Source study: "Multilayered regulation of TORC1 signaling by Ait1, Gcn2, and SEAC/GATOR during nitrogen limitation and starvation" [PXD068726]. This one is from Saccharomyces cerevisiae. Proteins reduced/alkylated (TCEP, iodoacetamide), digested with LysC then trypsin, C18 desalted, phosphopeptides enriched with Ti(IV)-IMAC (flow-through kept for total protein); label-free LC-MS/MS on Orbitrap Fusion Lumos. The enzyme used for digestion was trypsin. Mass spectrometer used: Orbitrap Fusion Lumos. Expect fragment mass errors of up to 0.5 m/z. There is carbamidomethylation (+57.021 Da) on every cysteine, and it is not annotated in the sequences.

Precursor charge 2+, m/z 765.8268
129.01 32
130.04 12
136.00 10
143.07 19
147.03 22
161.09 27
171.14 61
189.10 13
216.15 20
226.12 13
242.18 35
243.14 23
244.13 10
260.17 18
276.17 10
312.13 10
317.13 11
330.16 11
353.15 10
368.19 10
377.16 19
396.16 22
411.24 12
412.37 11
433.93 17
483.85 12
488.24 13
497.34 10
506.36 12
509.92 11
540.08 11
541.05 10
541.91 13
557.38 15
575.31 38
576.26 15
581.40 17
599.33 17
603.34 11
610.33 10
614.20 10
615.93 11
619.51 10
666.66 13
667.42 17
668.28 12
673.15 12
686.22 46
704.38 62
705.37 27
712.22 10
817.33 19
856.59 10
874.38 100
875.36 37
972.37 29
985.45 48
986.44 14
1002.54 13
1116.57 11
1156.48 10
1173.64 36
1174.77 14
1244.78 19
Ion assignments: y1-H2O at 129.01; y1 at 147.03; a2 at 161.09; b2-H2O at 171.14; b2 at 189.10; b3-H2O at 242.18; b3 at 260.17; y2 at 276.17; b4 at 317.13; y3 at 377.16; y4-H2O at 488.24; y4 at 506.36; y5-H3PO4 at 575.31; y5-H3PO4 isotope at 576.26; y5 at 673.15; y6-H3PO4 at 704.38; y6-H3PO4 isotope at 705.37; b8-NH3 at 712.22; y7-H3PO4 at 817.33; y8-H3PO4 at 874.38; y8-H3PO4 isotope at 875.36; y8 at 972.37; y9-H3PO4 at 1002.54; y10-H3PO4 at 1116.57; y11-H3PO4 at 1173.64; y11-H3PO4 isotope at 1174.77
Match: TSAGNQGIES(+79.97)ETEK, probability 98%
Backbone bonds with an ion: 9 of 13; Species: Saccharomyces cerevisiae; Measured neutral mass: 1529.639 Da; Order not shown by the fragments: T1-S2, N5-Q6, G7-E9